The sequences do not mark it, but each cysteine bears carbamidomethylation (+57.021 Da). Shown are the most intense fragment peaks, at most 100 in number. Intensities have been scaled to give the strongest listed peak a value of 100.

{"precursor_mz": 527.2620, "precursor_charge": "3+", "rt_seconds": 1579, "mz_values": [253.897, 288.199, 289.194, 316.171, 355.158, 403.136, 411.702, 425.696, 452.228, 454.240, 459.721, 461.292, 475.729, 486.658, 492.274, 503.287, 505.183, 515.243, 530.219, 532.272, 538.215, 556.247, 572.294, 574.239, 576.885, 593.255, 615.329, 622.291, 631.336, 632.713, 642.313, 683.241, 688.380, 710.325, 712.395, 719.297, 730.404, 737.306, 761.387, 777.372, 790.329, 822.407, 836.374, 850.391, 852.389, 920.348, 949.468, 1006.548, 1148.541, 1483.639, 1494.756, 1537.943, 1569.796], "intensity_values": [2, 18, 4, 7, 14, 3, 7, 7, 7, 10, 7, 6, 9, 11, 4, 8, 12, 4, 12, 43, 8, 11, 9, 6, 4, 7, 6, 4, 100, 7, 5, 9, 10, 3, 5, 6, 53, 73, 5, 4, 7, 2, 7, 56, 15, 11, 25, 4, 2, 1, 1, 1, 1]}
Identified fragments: y2 +IR = 288.20; y4 +ED = 532.27; y5 +V = 631.34; y5^2+ = 316.17; y6 +V = 730.40; y8 +YL = 1006.55; b6 = 574.24; b7 +Y = 737.31; b8 +L = 850.39; b8^2+ = 425.70; b9 +V = 949.47; y4-NH3 = 515.24; y6-H2O = 712.40; b7-H2O = 719.30
Best candidate: GSADKDYLVVEDIR
Confidence in the match: 0.90
Competing matches: none
PTMs: none | Precursor error: -15.7 ppm | Backbone bonds with an ion: 6 of 13 | Precursor neutral mass: 1578.764 Da

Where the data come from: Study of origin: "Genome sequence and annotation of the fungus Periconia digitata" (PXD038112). Organism of origin: Periconia digitata. Conditions of this sample: strain: Y3 (CNCM I-4278); material: mycelium. The digestion used trypsin. Mass spectrometer: timsTOF Pro.